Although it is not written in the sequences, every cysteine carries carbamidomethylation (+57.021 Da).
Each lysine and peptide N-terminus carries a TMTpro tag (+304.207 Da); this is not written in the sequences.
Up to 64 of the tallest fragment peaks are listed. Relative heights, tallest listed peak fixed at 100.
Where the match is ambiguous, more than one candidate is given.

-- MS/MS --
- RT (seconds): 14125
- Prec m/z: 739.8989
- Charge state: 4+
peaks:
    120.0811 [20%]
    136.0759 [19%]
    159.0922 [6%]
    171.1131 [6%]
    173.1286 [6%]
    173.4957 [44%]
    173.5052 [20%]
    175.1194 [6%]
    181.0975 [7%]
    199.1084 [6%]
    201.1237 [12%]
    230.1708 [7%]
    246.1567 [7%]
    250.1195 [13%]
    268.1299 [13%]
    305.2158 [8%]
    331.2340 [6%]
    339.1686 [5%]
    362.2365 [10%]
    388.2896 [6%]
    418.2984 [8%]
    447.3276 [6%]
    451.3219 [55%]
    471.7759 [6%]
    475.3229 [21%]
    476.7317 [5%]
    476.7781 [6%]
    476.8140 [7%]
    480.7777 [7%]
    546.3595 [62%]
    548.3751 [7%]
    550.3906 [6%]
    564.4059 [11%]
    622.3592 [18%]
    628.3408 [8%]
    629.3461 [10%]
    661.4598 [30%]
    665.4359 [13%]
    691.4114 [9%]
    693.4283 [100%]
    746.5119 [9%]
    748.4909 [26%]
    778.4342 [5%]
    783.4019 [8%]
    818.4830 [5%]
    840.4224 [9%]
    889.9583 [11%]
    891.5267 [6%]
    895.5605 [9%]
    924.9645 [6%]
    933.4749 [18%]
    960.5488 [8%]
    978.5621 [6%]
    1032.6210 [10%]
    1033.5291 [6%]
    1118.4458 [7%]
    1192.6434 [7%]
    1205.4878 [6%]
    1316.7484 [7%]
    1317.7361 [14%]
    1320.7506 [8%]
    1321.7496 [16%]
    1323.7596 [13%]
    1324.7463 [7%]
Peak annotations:
ion	m/z
y1 +K	451.3219
y2 +L	564.4059
y3 +P	661.4598
y3^2	331.2340
y4 +S	748.4909
y5 +F	895.5605
y6 +H	1032.6210
y7 +C	1192.6434
y10^2 +NCV	783.4019
y11^2 +N	840.4224
y12^2 +V	889.9583
y13^2 +S	933.4749
y15^2 +SI	1033.5291
b1 +G	362.2365
b2 +I	475.3229
b3 +A	546.3595
b4 +F	693.4283
b6 +PT	891.5267
b7 +S	978.5621
y13-17^2	924.9645
b7-18	960.5488
a2	447.3276
a4	665.4359
internal PT-28	171.1131
internal SI-28	173.1286
internal PT-18	181.0975
internal PT	199.1084
internal SI	201.1237
immonium F	120.0811
intact tag	305.2158
Suggested sequence: GIAFPTSISVNNCVCHFSPLK
Match confidence: confident
PTMs: only the fixed ones
Elemental formula: C120[13C]14H212N30[15N]4O36S2
Calculated mass: 2955.5596 Da
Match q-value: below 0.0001
Protein match: Proliferation-associated protein 2G4 (Pa2g4, P50580)

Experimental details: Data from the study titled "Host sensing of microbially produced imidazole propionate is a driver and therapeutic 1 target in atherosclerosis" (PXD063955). This one is from Mus musculus. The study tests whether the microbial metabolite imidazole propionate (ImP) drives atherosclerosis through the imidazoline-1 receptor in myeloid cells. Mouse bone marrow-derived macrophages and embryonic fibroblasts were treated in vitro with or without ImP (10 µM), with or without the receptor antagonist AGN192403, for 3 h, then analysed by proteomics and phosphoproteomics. Digestion was done with trypsin. Instrument: Orbitrap Fusion; fragmentation: HCD.